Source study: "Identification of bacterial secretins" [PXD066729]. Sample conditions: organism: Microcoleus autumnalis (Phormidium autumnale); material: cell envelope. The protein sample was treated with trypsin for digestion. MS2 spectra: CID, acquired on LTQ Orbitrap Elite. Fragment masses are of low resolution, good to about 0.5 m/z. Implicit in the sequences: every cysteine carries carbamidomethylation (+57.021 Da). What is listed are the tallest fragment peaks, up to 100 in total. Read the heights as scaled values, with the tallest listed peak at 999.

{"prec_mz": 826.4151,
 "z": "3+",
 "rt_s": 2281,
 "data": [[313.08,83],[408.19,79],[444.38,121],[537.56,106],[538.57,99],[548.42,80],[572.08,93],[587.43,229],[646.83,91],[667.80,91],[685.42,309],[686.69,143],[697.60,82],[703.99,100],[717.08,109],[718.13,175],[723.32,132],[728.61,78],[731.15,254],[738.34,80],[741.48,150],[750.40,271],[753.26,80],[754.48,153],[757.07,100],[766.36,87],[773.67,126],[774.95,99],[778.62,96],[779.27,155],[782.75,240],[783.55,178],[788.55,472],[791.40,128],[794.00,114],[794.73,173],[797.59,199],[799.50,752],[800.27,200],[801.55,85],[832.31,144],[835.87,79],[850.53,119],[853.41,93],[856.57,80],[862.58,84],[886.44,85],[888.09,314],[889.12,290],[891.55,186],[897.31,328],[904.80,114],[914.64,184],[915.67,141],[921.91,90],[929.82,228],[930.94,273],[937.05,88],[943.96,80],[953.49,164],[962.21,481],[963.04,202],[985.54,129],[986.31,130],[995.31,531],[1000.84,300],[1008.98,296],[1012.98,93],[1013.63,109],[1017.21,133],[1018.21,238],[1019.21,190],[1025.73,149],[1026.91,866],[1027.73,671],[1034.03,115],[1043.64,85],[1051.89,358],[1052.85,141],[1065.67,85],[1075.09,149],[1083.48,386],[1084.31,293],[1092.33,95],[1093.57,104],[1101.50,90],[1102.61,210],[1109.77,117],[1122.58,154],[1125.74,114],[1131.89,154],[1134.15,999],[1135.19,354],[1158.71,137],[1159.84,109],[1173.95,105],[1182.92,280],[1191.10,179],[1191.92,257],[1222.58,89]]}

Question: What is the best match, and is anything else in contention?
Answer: PNTIEM(ox)LSDRFNENDLQLIAK (99%)

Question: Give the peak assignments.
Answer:
ion	m/z
b3	313.08
y4	444.38
b10^2	587.43
y6	685.42
b12^2	718.13
y12^2	731.15
y13^2	788.55
b15-18^2 or y15^2	888.09
b15^2	897.31
y8	914.64
y16^2	962.21
y17^2	1026.91
y9	1043.64
y18^2	1083.48

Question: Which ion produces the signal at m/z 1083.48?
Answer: The ion y18^2 gives the peak at m/z 1083.48; it corresponds to the last 18 residues (IEMLSDRFNENDLQLIAK), charge 2+.

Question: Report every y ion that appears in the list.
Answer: y4, y6, y8, y9, y12, y13, y16, y17 and y18.

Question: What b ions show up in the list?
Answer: b3, b10, b12 and b15.